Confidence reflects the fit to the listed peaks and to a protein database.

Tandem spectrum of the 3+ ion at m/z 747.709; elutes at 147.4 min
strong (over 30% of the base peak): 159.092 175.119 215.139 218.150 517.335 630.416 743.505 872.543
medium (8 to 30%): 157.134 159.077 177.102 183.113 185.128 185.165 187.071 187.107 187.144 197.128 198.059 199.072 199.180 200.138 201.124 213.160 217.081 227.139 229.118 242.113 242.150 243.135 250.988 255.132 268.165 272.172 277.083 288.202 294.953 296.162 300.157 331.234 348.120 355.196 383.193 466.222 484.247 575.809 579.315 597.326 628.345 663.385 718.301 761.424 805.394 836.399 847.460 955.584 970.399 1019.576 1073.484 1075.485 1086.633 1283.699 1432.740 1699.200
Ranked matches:
1. EIASTLMESEMM(ox)EILSVLAK (90%)
Matched intensity: 58%
Backbone bonds with an ion: 9 of 19
Order not shown by the fragments: E1-I2, A3-E10, S16-V17, A19-K20
Marked peaks: 215.139 is a2 | 517.335 is y5 | 630.416 is y6 | 218.150 is y2 | 872.543 is y8 | 743.505 is y7 | 331.234 is y3 | 243.135 is b2 | 201.124 is y2-NH3 | 1019.576 is y9 | 185.165 is int VL-CO | 217.081 is int ES | 955.584 is y9-CH4SO | 159.077 is int AS | 1073.484 is b10-H2O | 383.193 is b4-H2O | 157.134 is int IA-CO | 296.162 is b3-H2O | 185.128 is int IA | 575.809 is y10 2+ | 597.326 is b6-H2O | 213.160 is int VL | 484.247 is b5-H2O | 277.083 is int M(ox)E | 805.394 is y14-NH3 2+ | 187.107 is int SV | 348.120 is int MES | 199.072 is int ES-H2O | 200.138 is y2-H2O

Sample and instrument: Biological source: Homo sapiens. Peptides were generated by digestion with trypsin. The instrument was Q Exactive Plus, and the fragmentation method was HCD.